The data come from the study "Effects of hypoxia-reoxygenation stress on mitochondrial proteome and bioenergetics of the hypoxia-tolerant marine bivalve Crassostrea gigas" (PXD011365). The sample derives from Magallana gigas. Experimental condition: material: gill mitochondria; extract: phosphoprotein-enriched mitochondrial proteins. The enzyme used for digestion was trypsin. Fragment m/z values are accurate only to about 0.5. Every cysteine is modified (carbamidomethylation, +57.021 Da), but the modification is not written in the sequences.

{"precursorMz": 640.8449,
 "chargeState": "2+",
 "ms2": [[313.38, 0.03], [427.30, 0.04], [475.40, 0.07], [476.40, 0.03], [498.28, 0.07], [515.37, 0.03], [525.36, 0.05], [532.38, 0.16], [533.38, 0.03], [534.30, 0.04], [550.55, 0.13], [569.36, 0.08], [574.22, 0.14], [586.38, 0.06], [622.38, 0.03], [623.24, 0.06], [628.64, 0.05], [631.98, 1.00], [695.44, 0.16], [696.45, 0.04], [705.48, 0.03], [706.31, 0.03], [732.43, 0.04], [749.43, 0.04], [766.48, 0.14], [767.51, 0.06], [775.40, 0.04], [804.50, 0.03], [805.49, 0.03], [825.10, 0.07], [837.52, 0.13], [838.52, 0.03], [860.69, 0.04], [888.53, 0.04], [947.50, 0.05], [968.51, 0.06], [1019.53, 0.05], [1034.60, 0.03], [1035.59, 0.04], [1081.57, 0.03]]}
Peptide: QALMAAYPFLR, confident, 99%
Modified residues: none
Formula: C60H93N15O14S
Monoisotopic mass: 1279.6747 Da
Precursor error: +0.4 ppm
Bond coverage: 6 of 10
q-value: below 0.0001
Neutral mass: 1279.675 Da
Residues the ladder does not order: Q1-A2, P8-R11
Identified fragments:
532.38: y4
695.44: y5
766.48: y6
837.52: y7
968.51: y8
1081.57: y9
313.38: b3
586.38: b6
427.30: b4-NH3
498.28: b5-NH3
569.36: b6-NH3
732.43: b7-NH3
631.98: parent-H2O^2+
533.38: y4 isotope
696.45: y5 isotope
767.51: y6 isotope
838.52: y7 isotope